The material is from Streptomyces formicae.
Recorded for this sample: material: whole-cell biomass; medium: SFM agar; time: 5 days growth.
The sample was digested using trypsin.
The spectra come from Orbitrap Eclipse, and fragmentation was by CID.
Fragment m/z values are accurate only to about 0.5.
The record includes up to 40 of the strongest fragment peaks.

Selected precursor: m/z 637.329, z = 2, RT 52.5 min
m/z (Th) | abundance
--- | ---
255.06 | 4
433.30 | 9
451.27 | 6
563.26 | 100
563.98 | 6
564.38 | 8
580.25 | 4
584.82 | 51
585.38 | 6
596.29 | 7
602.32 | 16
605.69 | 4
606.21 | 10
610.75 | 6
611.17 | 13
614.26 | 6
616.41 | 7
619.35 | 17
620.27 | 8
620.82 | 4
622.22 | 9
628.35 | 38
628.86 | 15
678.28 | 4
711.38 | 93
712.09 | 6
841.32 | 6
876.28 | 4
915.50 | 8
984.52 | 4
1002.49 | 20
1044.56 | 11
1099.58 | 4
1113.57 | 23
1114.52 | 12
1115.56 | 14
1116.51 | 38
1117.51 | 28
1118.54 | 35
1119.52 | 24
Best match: (+304.21)-QYDGFSPR
Assignment confidence: high
Modifications: a TMTpro tag on the N-terminus
Chemical formula: C51[13C]7H85N13[15N]2O17
Calculated monoisotopic mass: 1272.6423 Da
Backbone bonds with an ion: 6 of 7
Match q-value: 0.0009
Organism: Streptomyces formicae
Neutral mass: 1272.643 Da
Residues whose order the peaks leave open: G4-F5
Identified fragments: 563.26 [y(5)], 711.38 [b(3)], 628.35 [p-H2O^2], 1002.49 [b(6)], 433.30 [b(1)], 915.50 [b(5)], 596.29 [b(2)], 841.32 [y(7)], 984.52 [b(6)-H2O], 1099.58 [b(7)], 678.28 [y(6)]